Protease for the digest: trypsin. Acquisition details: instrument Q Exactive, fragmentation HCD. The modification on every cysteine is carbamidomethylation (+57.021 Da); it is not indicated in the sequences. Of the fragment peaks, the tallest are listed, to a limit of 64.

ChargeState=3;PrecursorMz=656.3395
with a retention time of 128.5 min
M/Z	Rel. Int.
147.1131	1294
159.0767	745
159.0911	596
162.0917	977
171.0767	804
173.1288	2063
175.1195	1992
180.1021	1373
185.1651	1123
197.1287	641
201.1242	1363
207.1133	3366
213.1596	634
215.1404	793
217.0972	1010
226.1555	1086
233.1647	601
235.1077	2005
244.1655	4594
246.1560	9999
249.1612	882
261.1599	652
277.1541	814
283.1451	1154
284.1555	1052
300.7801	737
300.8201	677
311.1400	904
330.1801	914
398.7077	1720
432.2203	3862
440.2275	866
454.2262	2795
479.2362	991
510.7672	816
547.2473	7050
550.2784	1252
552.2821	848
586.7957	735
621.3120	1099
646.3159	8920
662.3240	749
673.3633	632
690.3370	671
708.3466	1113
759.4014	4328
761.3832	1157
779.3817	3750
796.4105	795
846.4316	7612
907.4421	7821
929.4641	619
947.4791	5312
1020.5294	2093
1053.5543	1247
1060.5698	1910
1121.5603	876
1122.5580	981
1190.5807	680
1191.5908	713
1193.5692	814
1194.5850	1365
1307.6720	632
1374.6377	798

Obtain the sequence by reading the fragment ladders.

The precursor at m/z 656.3395, charge 3+, has a neutral mass of 1965.997 Da.

y fragments, read from the C-terminus, starting with one water and one proton (19.018):
y1 175.1195: +156.1017 = R
y2 246.1560: +71.0365 = A
y 432.2203: +186.0643 = perhaps W, or A + D, or E + G (order unknown)
y 547.2473: +115.0270 = D
y 646.3159: +99.0686 = V
y 759.4014: +113.0855 = L/I
y 846.4316: +87.0302 = S
y 947.4791: +101.0475 = T
y 1060.5698: +113.0907 = L/I
Gap between the last y ion and the whole peptide (MH+): 906.43 = residues not identified by this step

b series from the N-terminal end, starting value H+ (1.007):
b 479.2362: +478.2289 = residues not identified by this step
b 550.2784: +71.0422 = A
b 621.3120: +71.0336 = A
b 708.3466: +87.0346 = S
b 779.3817: +71.0351 = A
b 907.4421: +128.0604 = Q
b 1020.5294: +113.0873 = L/I

Together the steps give <478.2289>AASAQLTSLVD<186.0643>AR, with each open stretch written as its mass. I and L are not distinguished.

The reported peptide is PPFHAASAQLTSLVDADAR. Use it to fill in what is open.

- PPFH: calculated 478.233, observed 478.2289
- AD: calculated 186.064, observed 186.0643
Its calculated mass is 1965.991 Da, and the precursor gives 1965.997.

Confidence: confident, 99%
What each peak is:
159.0767 internal-AS
173.1288 internal-SL-CO
175.1195 y1+
185.1651 internal-LV-CO
197.1287 internal-LT-H2O
201.1242 internal-SL
213.1596 internal-LV
215.1404 internal-LT
246.1560 y2+
432.2203 y4+
454.2262 b9++
479.2362 b4+
510.7672 b10++
547.2473 y5+
550.2784 b5+
552.2821 b11-H2O++
621.3120 b6+
646.3159 y6+
690.3370 b7-H2O+
708.3466 b7+
759.4014 y7+
779.3817 b8+
846.4316 y8+
907.4421 b9+
929.4641 y9-H2O+
947.4791 y9+
1020.5294 b10+
1060.5698 y10+
1191.5908 b12-NH3+